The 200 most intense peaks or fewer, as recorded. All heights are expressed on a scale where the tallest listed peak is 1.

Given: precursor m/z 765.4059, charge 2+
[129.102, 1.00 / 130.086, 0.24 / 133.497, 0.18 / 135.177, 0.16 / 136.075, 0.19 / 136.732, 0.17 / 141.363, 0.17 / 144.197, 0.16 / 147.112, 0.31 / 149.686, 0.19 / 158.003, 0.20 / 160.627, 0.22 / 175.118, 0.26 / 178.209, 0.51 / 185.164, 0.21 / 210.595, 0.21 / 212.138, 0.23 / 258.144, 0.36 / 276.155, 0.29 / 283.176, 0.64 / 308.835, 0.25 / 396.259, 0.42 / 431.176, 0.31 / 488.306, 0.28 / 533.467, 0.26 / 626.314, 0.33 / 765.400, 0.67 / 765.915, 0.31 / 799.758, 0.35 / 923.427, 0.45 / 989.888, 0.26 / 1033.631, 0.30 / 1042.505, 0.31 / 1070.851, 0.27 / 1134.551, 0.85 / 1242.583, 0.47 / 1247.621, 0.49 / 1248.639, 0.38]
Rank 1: none found

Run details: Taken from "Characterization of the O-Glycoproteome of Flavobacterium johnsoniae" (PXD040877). Sample species: Flavobacterium johnsoniae UW101. The sample: strain: UW101; extract: SDS-PAGE gel bands, trypsin digest. Proteolytic enzyme: trypsin. MS instrument: Orbitrap Fusion Lumos.